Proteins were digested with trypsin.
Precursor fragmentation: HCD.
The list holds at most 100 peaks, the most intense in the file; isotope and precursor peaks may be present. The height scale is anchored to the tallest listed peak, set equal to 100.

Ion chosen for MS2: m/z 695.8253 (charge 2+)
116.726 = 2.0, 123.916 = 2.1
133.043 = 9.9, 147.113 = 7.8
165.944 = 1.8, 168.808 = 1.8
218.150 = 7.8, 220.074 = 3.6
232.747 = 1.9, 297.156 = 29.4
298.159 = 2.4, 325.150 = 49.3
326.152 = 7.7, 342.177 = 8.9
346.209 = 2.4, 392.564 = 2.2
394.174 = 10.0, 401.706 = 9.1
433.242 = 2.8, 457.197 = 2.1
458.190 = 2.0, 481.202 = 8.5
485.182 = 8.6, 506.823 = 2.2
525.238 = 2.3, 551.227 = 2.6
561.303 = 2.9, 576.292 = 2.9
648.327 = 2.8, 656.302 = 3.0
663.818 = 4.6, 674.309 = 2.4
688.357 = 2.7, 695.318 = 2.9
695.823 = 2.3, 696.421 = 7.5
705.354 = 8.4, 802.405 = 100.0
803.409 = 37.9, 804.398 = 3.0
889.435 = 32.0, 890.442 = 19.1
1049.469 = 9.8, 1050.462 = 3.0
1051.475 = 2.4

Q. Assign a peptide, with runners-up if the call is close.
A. {"QNVC(+57.02)SPGSQSGAAK": "firm"}

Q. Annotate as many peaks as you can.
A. 802.405 -> y9+ | 325.150 -> b3-NH3+ | 803.409 -> y9+ iso1 | 889.435 -> y10+ | 890.442 -> y10+ iso1 | 133.043 -> immonium C(cam) | 1049.469 -> y11+ | 401.706 -> y9++ | 342.177 -> b3+ | 485.182 -> b4-NH3+ | 705.354 -> y8+ | 218.150 -> y2+ | 147.113 -> y1+ | 326.152 -> b3-NH3+ iso1 | 561.303 -> y6+ | 648.327 -> y7+ | 433.242 -> y5+ | 346.209 -> y4+ | 695.823 -> p++ | 525.238 -> y11++

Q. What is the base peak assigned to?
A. Identity of m/z 802.405: y9+ - the last 9 residues (PGSQSGAAK), charge 1+.

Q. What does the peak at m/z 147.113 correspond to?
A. Identity of m/z 147.113: y1+ - the last residue (K), charge 1+.

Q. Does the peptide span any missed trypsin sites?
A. None were missed.